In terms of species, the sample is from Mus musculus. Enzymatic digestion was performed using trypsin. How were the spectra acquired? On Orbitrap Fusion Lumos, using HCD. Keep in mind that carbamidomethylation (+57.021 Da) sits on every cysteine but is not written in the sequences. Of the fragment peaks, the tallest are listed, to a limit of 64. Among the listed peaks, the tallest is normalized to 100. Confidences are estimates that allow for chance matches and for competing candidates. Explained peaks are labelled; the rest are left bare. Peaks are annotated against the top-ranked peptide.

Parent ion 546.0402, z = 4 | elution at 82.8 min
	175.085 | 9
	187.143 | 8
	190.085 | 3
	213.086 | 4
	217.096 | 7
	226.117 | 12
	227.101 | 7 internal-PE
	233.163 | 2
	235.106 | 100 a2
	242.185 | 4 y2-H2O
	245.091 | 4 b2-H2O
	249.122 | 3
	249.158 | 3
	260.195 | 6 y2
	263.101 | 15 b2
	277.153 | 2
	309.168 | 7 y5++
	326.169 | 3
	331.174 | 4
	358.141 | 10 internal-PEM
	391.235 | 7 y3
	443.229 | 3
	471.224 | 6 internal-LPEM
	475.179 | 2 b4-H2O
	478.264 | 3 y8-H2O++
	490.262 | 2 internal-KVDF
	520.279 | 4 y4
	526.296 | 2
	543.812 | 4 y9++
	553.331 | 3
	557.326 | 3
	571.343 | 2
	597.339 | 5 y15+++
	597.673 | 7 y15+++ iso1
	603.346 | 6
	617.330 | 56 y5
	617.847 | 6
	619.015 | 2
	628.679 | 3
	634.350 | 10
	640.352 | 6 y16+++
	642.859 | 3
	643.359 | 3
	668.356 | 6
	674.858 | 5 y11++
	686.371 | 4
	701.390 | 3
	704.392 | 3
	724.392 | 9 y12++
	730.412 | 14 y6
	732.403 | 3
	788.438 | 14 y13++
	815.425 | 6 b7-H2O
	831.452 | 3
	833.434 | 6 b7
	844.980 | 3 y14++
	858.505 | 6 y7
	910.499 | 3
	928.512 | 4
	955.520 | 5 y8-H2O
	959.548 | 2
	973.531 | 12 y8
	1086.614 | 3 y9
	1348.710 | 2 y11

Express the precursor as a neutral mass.
A neutral mass of 2180.132 Da follows from (m/z − 1.00728) × 4.

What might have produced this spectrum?
- DFETLKVDFLS[+27.9949]KLPEMLK, 90%

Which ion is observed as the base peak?
Ion: a2. m/z: 235.106. Corresponds to the first 2 residues (DF), charge 1+, minus CO.